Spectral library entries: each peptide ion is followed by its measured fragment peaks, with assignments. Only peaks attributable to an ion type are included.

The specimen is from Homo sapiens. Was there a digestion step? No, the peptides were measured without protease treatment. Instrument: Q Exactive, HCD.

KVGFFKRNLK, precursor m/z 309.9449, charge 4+
129.102	69	y1-H2O
130.086	19	y1-NH3
147.113	23	y1
157.097	4	int(VG)
177.102	25	int(GF-CO)
205.097	7	int(GF)
211.144	6	b2-NH3
265.674	6	y4^2+
268.165	15	b3-NH3
269.173	6	y6^3+
285.190	4	b3
305.689	80	parent-NH3^4+
305.939	71	parent-NH3^4+ iso1
318.195	6	y7^3+
321.208	11	y5-NH3^2+
329.722	22	y5^2+
337.203	13	y8^3+
370.226	13	y9^3+
394.744	9	y6-NH3^2+
403.256	36	y6^2+
415.234	8	b4-NH3
476.790	14	y7^2+
496.792	17	y8-NH3^2+
505.300	100	y8^2+
512.331	5	y4-H2O
513.313	4	y4-NH3
530.341	10	y4
658.434	9	y5
805.504	7	y6
How sure: near certain